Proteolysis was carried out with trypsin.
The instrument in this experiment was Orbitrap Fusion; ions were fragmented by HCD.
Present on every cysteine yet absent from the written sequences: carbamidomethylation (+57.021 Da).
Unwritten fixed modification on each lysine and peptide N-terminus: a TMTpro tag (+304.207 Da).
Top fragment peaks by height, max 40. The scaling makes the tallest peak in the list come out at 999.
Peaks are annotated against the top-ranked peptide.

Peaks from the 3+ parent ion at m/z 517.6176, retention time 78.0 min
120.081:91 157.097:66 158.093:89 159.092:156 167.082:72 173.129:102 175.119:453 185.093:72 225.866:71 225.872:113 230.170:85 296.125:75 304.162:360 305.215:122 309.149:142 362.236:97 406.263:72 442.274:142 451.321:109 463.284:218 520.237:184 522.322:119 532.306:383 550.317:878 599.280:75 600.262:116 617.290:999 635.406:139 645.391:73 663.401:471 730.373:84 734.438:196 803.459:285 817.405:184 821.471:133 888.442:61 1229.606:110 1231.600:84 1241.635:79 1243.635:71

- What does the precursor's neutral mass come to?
  Evaluating 3 × (m/z − 1.00728) gives 1549.831 Da.

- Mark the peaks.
  y1 175.119
y2 304.162
y4 520.237
y5 617.290
y5 2+ 309.149
y6 730.373
y7 817.405
y8 888.442
b1 362.236
b2 463.284
b3 550.317
b4 663.401
b5 734.438
b6 821.471
y1-NH3 158.093
y5-H2O 599.280
y5-NH3 600.262
b3-H2O 532.306
b4-H2O 645.391
b6-H2O 803.459
a3 522.322
a4 635.406
internal PS-CO 157.097
internal PS-H2O 167.082
internal PS 185.093
intact tag 305.215

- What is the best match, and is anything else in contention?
  GTSLASLPSEER
Match confidence: 99%

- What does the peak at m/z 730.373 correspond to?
  m/z 730.373 is labelled y6, which refers to the last 6 residues (LPSEER), charge 1+.